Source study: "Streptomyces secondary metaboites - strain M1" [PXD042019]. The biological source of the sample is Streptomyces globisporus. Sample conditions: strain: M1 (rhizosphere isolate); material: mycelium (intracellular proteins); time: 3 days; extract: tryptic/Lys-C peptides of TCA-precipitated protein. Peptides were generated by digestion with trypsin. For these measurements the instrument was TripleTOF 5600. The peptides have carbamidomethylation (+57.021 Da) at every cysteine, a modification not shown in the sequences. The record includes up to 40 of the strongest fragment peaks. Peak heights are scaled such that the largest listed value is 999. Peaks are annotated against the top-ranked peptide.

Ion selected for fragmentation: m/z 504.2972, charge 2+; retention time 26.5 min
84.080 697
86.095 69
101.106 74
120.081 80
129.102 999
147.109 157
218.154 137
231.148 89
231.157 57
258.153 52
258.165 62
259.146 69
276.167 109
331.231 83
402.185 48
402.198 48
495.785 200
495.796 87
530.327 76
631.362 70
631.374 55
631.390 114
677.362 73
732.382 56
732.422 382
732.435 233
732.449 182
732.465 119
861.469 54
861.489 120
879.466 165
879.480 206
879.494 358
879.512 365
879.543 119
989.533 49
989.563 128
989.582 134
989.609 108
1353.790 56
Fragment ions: y2 = 218.154 | y3 = 331.231 | y5 = 530.327 | y6 = 631.374 | y7 = 732.422 | y8 = 879.494 | b2 = 276.167 | b6 = 677.362 | b8 = 861.489 | y1-H2O = 129.102 | b2-H2O = 258.165 | b2-NH3 = 259.146 | a1 = 101.106 | precursor-NH3²⁺ = 495.785 | int TTAQ = 402.198 | imm. K-NH3 = 84.080 | imm. L/I = 86.095 | imm. F = 120.081
Proposed peptide: KFTTAQLAK
Certainty: high, 99%
Mods: none; Calculated mass: 1006.5811 Da; Precursor error: -1.3 ppm; Explained intensity: 58%; Bond coverage: 7 of 8; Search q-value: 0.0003; Order taken from the database: A5-Q6